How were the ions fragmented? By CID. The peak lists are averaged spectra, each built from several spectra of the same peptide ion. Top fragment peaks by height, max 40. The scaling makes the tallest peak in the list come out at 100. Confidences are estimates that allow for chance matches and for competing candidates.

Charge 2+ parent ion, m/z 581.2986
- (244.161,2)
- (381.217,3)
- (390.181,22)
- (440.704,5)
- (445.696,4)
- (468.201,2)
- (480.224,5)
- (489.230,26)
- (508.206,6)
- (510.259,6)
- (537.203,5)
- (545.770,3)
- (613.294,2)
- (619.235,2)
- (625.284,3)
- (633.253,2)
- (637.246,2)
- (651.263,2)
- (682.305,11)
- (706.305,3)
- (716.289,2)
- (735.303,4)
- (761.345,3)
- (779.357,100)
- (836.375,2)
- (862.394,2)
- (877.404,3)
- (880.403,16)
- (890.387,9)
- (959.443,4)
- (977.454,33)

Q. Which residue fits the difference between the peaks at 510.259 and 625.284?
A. The residue mass of aspartate (D) is 115.027, which matches the gap of 115.025.

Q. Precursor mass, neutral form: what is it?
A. With 1.00728 as the proton mass, (m/z − 1.00728) × 2 = 1160.583 Da.

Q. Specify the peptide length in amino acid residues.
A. Its length is 11 residues.

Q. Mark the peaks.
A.
244.161 → y2 +PK
381.217 → y3 +H
510.259 → y4 +E
625.284 → y5 +D
682.305 → y6 +G
779.357 → y7 +P
390.181 → y7++
880.403 → y8 +T
440.704 → y8++
977.454 → y9 +P
489.230 → y9++
545.770 → y10++ +L
761.345 → y7-H2O
862.394 → y8-H2O
959.443 → y9-H2O
480.224 → y9-H2O++
468.201 → int. PTPGD
633.253 → int. PGDEHP

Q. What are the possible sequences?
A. ALPTPGDEHPK
Estimated probability: 99%

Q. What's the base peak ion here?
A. The ion y7 accounts for m/z 779.357: the last 7 residues (PGDEHPK), charge 1+.

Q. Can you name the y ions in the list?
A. y2, y3, y4, y5, y6, y7, y8, y9 and y10.

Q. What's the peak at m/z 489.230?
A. Ion y9++ is the peak at m/z 489.230: the last 9 residues (PTPGDEHPK), charge 2+.